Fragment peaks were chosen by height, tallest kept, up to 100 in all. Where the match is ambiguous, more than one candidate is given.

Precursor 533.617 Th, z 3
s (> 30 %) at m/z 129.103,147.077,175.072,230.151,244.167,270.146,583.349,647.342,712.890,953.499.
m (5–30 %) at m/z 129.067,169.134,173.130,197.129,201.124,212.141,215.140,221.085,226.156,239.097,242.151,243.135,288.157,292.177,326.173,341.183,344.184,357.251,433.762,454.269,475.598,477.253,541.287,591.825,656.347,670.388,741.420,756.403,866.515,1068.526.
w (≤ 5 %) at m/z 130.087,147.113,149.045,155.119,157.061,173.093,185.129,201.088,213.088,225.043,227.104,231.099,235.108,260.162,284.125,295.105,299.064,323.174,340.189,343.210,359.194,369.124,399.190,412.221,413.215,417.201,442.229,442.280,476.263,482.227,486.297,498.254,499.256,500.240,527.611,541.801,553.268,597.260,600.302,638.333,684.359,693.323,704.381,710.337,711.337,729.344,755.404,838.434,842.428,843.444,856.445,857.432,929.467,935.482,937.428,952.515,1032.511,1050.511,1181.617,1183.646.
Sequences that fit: {"SSIETKPDASPQ[+0.9840]LPK": "confident"}
Modified residues: deamidation on Q12
Calculated mass: 1597.8199 Da
Share of listed intensity explained: 79%
Cleavages seen: 13 of 14
Source protein: Protein Aster-B (GRAMD1B, Q3KR37)
Position in protein: 265-279
Taxon: Homo sapiens
Fragment annotation: 147.113 is y1+, 244.167 is y2+, 357.251 is y3+, 486.297 is y4+, 583.349 is y5+, 292.177 is y5++, 741.420 is y7+, 856.445 is y8+, 953.499 is y9+, 477.253 is y9++, 591.825 is y11++, 656.347 is y12++, 712.890 is y13++, 475.598 is y13+++, 756.403 is y14++, 175.072 is b2+, 288.157 is b3+, 417.201 is b4+, 929.467 is b9+, 129.103 is y1-H2O+, 130.087 is y1-NH3+, 226.156 is y2-H2O+, 838.434 is y8-H2O+, 935.482 is y9-H2O+, 647.342 is y12-H2O++, 704.381 is y13-NH3++, 157.061 is b2-H2O+, 270.146 is b3-H2O+, 399.190 is b4-H2O+, 500.240 is b5-H2O+, 147.077 is a2+, 260.162 is a3+, 527.611 is prec-H2O+++, 173.130 is internal SI-CO, 201.124 is internal SI, 212.141 is internal TK-H2O, 213.088 is internal PD, 215.140 is internal IE-CO, 227.104 is internal PQ[+0.9840], 230.151 is internal TK, 231.099 is internal ET, 243.135 is internal IE, 284.125 is internal PDA, 326.173 is internal IET-H2O, 340.189 is internal PQ[+0.9840]L, 341.183 is internal KPD, 344.184 is internal IET, 359.194 is internal ETK, 412.221 is internal KPDA, 442.229 is internal TKPD

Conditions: In terms of species, the sample is from Homo sapiens. Digest: trypsin. Fragmentation method: HCD.